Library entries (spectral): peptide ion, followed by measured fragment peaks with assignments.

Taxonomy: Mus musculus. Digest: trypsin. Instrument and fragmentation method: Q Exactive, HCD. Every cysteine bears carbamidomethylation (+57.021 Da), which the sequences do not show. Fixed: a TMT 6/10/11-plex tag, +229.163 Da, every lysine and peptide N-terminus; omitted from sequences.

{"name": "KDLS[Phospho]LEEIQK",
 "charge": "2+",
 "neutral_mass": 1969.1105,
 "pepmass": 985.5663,
 "m_z": [230.17, 936.58, 702.46, 945.58, 376.28, 504.33, 1715.02, 587.43, 617.42, 1170.69, 716.38, 927.57, 936.08, 1255.73, 173.15, 1714.02, 746.46, 815.54, 188.16, 884.56, 815.44, 175.12, 1285.72, 1126.69, 559.43, 1273.75, 1514.88, 1733.03, 645.34, 248.18, 1057.61, 229.17, 343.25, 628.37, 120.08, 701.45, 176.16, 1496.88, 988.59, 997.65, 886.49, 487.31, 1642.98, 315.26, 728.45, 969.65, 1368.82, 875.51, 313.24, 604.45, 175.16, 473.33, 787.55, 902.57, 606.31, 346.17, 155.08, 230.18, 563.85, 186.15, 956.48, 1697.99, 156.12, 798.40, 517.32, 858.01, 414.29, 846.46, 359.21, 212.10, 1227.74, 849.01, 351.73, 1736.03, 787.45, 1340.81, 406.27, 1144.70, 1015.65, 158.14, 688.39, 301.21, 614.37, 486.33, 155.13, 503.33, 473.30, 1085.60, 1732.04, 247.20, 867.02, 569.66, 446.25, 989.61, 457.30, 167.09, 491.30, 359.25, 136.08, 744.97],
 "i": [100.0, 58.1, 38.3, 31.0, 30.9, 17.8, 17.3, 15.0, 13.4, 9.9, 9.8, 9.2, 9.0, 8.7, 8.4, 8.3, 7.9, 7.5, 7.5, 7.1, 7.0, 6.9, 6.2, 6.0, 5.7, 5.4, 5.3, 5.3, 5.3, 5.2, 5.1, 4.9, 4.9, 4.8, 4.8, 4.7, 4.6, 4.5, 4.4, 4.4, 4.4, 4.3, 4.3, 4.2, 4.2, 4.2, 4.2, 4.1, 4.1, 3.9, 3.9, 3.8, 3.7, 3.7, 3.6, 3.6, 3.6, 3.5, 3.5, 3.4, 3.4, 3.3, 3.3, 3.3, 3.2, 3.2, 3.2, 2.9, 2.9, 2.9, 2.8, 2.7, 2.6, 2.5, 2.5, 2.4, 2.4, 2.4, 2.3, 2.3, 2.3, 2.3, 2.3, 2.2, 2.2, 2.1, 2.1, 2.1, 2.1, 2.0, 2.0, 1.9, 1.9, 1.9, 1.9, 1.9, 1.8, 1.8, 1.8, 1.8],
 "ion": ["tag ion", "precursor-H3PO4²⁺", "b2", "", "y1", "y2", "", "b1", "y3", "y8-H3PO4", "", "", "", "b7-H3PO4", "", "", "y4", "b3", "", "b4-H3PO4", "", "", "y9-H3PO4", "b6-H3PO4", "a1", "", "", "", "", "", "y7-H3PO4", "", "", "b7-H3PO4²⁺", "", "", "", "b9-H3PO4", "y6", "b5-H3PO4", "", "y2-NH3", "", "", "y4-H2O", "", "b8-H3PO4", "y5", "", "", "", "", "a3", "", "", "", "", "", "b6-H3PO4²⁺", "", "", "", "", "", "", "", "", "", "", "", "", "", "", "", "", "", "", "", "", "", "", "", "", "y2-H2O", "", "", "", "", "", "", "", "", "", "", "", "", "", "y1-NH3", "", ""]}
Chance of being right: 0.99

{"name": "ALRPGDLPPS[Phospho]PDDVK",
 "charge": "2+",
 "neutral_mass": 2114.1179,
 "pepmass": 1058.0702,
 "m_z": [839.49, 230.17, 376.28, 475.35, 1009.08, 822.47, 802.45, 1008.58, 553.37, 590.37, 1542.82, 871.47, 1018.08, 1178.67, 741.49, 952.58, 301.21, 570.39, 1215.70, 1427.79, 1863.03, 248.18, 1859.02, 414.29, 838.49, 767.51, 968.53, 528.37, 188.16, 771.91, 1000.57, 545.31, 1560.82, 273.21, 821.48, 1083.59, 784.45, 742.48, 173.15, 176.16, 899.47, 969.52, 995.08, 935.55, 844.46, 1000.08, 1445.80, 313.24, 542.35, 1049.63, 315.26, 1065.58, 1196.68, 329.24, 343.25, 1447.77, 386.26, 1470.83, 420.25, 1347.80, 158.14, 301.24, 186.15, 886.83, 175.16, 1408.52, 447.31, 183.15, 474.34, 797.48, 406.92, 430.29, 638.86, 359.69, 159.13, 588.87, 229.17, 573.34, 156.22, 247.18, 157.13],
 "i": [100.0, 80.0, 62.1, 48.0, 39.4, 25.5, 19.0, 17.1, 16.9, 16.7, 15.8, 15.3, 14.8, 13.2, 12.4, 12.1, 12.1, 12.0, 12.0, 10.4, 9.9, 9.2, 8.5, 8.4, 8.3, 8.3, 8.3, 7.7, 7.4, 7.4, 7.3, 7.1, 6.5, 5.9, 5.7, 5.7, 5.4, 5.0, 4.9, 4.8, 4.5, 4.3, 4.3, 4.0, 4.0, 3.9, 3.8, 3.7, 3.6, 3.6, 3.6, 3.6, 3.6, 3.6, 3.5, 3.5, 3.5, 3.5, 3.5, 3.5, 3.3, 3.3, 3.1, 3.1, 3.1, 3.0, 3.0, 2.9, 2.9, 2.9, 2.8, 2.8, 2.7, 2.7, 2.4, 2.4, 2.4, 2.4, 2.3, 2.3, 2.1],
 "ion": ["b6", "tag ion", "y1", "y2", "precursor-H3PO4²⁺", "b6-NH3", "y5", "", "b3-NH3", "y3", "b13-H3PO4", "y6-H3PO4", "", "y9-H3PO4", "", "b7", "b1", "b3", "b10-H3PO4", "b12-H3PO4", "", "", "", "b2", "", "", "y7-H3PO4", "", "", "b13-H3PO4²⁺", "", "", "", "a1", "b6-H2O", "", "", "", "", "", "", "", "", "b7-NH3", "", "", "", "", "", "b8", "", "y8-H3PO4", "", "", "", "y12-H3PO4", "", "", "", "", "", "", "", "", "", "", "", "", "", "", "", "", "", "", "", "", "", "y3-NH3", "", "", ""]}
Chance of being right: 0.99